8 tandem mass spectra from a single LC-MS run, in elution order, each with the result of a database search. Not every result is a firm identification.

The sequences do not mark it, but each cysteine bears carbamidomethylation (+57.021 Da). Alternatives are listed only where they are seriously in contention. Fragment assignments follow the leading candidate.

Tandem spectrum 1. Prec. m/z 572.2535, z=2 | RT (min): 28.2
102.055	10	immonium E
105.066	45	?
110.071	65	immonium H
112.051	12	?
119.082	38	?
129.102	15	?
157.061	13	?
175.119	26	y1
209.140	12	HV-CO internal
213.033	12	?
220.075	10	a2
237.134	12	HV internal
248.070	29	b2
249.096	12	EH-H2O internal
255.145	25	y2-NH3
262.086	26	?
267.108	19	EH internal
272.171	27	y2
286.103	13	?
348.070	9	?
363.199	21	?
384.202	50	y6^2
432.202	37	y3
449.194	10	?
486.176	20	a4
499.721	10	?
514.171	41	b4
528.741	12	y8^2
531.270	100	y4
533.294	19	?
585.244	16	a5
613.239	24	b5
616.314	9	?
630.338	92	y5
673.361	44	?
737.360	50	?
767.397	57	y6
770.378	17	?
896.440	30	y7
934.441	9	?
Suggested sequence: SCEHVVCPR, probability 0.99
Molecular formula: C45H74N16O15S2
Backbone bonds with an ion: 8 of 8
Protein: Follistatin-related protein 3 (FSTL3, O95633)
Protein positions: 170-178

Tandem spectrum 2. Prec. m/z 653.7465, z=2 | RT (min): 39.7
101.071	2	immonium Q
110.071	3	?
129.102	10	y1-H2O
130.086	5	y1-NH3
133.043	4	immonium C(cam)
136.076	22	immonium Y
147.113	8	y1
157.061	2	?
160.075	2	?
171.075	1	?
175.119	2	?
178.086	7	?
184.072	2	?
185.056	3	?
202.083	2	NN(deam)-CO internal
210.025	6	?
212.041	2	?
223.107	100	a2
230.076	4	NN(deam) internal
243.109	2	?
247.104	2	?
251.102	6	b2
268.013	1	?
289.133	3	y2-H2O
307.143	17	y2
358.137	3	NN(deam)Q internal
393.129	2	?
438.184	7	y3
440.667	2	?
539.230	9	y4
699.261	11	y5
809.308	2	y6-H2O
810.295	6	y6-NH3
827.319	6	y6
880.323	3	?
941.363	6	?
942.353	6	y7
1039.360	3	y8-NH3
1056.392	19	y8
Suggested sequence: SYNN(deam)QCTMCK, probability 0.50 / SYN(deam)NQCTMCK, probability 0.50
Protein: Serine protease inhibitor Kazal-type 5 (SPINK5, Q9NQ38)
Protein positions: 735-744

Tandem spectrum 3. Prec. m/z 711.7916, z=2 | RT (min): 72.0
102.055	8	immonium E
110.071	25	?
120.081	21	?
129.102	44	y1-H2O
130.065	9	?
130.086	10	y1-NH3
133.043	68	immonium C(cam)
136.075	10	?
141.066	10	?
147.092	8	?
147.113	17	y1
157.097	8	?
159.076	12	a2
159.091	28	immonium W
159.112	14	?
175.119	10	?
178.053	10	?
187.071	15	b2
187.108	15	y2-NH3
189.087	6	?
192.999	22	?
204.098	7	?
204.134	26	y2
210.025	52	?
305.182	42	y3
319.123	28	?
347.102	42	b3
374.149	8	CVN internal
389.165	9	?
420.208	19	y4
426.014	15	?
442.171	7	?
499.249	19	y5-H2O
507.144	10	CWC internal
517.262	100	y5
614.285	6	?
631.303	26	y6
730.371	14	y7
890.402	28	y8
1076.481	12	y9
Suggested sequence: GECWCVNPN(deam)TGK, probability 0.99
Molecular formula: C58H87N17O21S2
Backbone bonds with an ion: 10 of 11
Protein: Insulin-like growth factor-binding protein 2 (IGFBP2, P18065)
Protein positions: 281-292

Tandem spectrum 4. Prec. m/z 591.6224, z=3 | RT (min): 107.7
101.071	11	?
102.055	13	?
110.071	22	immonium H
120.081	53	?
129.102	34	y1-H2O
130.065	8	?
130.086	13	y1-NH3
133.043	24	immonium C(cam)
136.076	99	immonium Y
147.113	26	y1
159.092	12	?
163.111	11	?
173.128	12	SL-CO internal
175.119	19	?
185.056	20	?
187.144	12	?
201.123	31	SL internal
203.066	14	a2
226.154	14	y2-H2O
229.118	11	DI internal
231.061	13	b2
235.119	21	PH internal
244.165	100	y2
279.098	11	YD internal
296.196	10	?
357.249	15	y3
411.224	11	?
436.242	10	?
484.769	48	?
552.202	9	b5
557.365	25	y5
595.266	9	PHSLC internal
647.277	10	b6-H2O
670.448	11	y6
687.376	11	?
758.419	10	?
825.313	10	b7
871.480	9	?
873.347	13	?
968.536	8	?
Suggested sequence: DDPHSLCYDITVIPK, probability 0.99
Molecular formula: C78H121N19O26S
Backbone bonds with an ion: 8 of 14
Protein: UL16-binding protein 6 (RAET1L, Q5VY80)
Protein positions: 28-42

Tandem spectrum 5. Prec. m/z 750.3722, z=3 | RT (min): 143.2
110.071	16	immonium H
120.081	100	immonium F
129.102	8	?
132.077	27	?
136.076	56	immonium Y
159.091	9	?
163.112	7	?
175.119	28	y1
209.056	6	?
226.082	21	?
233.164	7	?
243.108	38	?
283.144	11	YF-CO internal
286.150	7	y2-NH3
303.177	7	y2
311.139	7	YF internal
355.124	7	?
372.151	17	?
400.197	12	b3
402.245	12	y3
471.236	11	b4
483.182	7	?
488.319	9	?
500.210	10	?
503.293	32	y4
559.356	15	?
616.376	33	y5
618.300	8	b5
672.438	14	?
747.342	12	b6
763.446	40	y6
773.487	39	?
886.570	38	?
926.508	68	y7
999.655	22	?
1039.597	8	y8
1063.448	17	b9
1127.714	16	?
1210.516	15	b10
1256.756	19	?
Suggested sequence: YVHAFESNN(deam)FIYFLTVQR, probability 0.60 / YVHAFESN(deam)NFIYFLTVQR, probability 0.40
Protein: Hepatocyte growth factor receptor (MET, P08581)
Protein positions: 249-266

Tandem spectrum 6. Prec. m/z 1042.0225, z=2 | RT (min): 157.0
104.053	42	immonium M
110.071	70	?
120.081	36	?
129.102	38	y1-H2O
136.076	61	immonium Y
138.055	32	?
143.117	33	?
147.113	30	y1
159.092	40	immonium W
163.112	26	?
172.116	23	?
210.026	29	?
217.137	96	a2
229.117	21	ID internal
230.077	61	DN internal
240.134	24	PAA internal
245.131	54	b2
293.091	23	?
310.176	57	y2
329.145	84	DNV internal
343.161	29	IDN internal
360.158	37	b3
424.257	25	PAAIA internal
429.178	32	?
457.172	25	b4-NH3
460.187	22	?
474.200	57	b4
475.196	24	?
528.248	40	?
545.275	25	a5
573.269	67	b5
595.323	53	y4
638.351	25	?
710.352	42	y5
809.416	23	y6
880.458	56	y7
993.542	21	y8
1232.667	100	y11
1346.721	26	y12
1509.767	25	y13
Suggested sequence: MIDNVYNPAAIAVDWVYK picked at isotope +1, probability 0.90
Molecular formula: C97H144N22O27S
Backbone bonds with an ion: 13 of 17
Protein: Very low-density lipoprotein receptor (VLDLR, P98155)
Protein positions: 508-525

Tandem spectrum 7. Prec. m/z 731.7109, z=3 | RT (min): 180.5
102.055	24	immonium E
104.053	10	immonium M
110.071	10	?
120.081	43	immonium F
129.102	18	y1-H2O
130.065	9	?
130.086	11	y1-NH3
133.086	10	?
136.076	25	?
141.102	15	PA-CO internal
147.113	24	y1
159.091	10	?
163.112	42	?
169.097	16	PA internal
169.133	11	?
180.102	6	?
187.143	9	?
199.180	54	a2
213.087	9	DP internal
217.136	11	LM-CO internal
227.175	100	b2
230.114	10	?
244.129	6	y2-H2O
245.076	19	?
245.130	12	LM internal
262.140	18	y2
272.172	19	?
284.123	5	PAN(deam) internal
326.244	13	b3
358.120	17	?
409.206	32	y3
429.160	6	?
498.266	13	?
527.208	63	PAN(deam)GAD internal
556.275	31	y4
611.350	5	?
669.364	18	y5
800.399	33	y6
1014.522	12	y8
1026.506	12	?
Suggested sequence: LLVPAN(deam)GADPTETLMLFFDK, probability 0.90
Molecular formula: C101H157N21O31S
Backbone bonds with an ion: 9 of 19
Protein: Tumor necrosis factor receptor superfamily member 10A (TNFRSF10A, O00220)
Protein positions: 351-370

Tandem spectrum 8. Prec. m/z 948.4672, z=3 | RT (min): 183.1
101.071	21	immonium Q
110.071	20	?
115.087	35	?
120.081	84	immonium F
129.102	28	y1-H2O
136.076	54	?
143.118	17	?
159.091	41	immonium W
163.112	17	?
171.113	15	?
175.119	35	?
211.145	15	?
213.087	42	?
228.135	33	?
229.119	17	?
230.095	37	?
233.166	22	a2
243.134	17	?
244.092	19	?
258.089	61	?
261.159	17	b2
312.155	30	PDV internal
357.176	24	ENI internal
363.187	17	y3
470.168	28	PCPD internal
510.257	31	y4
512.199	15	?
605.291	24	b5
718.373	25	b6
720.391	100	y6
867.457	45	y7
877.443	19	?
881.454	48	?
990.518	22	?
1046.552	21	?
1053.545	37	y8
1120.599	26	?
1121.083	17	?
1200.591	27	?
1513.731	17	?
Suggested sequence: IFTENIVEQPCPDVFWFPIFSEK picked at isotope +1, probability 0.90
Molecular formula: C136H192N28O37S
Backbone bonds with an ion: 8 of 22
Protein: Procollagen-lysine,2-oxoglutarate 5-dioxygenase 2 (PLOD2, O00469)
Protein positions: 552-574

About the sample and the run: Sample species: Homo sapiens. The proteins were cleaved with trypsin. Precursor fragmentation: HCD.